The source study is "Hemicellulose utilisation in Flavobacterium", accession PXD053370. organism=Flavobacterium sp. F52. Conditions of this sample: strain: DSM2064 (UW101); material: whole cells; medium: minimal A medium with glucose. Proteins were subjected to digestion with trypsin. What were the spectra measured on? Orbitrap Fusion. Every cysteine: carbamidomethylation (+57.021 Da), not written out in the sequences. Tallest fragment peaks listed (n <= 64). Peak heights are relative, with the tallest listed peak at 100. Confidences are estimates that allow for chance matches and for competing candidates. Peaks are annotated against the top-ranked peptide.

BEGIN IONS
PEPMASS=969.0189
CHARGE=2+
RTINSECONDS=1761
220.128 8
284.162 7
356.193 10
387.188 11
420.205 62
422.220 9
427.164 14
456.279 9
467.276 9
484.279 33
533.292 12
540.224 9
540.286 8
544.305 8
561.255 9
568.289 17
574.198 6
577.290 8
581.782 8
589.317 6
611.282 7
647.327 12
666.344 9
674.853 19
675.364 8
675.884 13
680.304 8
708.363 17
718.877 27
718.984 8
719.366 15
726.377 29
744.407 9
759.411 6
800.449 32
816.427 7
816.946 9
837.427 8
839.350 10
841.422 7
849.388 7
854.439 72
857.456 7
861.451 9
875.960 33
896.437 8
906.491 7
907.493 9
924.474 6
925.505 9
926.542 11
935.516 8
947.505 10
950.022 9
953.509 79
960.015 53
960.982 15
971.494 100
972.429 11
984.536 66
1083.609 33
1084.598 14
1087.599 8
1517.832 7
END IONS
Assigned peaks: internal VPS = 284.162, internal LSDA = 387.188, y4 = 420.205, b5-H2O = 484.279, y5 = 533.292, b6 = 589.317, y13-NH3(2+) = 666.344, y13(2+) = 674.853, b7-H2O = 708.363, b7 = 726.377, b15(2+) = 759.411, y8 = 800.449, y16-H2O(2+) = 816.427, y16-NH3(2+) = 816.946, b8 = 854.439, y17(2+) = 875.960, y18(2+) = 925.505, b9 = 953.509, precursor-H2O(2+) = 960.015, y10 = 984.536, y11 = 1083.609, b15 = 1517.832
Rank 1: SVTTLSHQVPSPGLLSDAK - 0.99
Modified residues: none | Elemental formula: C84H141N23O29 | Bonds covered: 9 of 18 | Measured neutral mass: 1936.023 Da | Order not fixed by the main ion series: T3-S6, P10-S11, P12-L14, S16-K19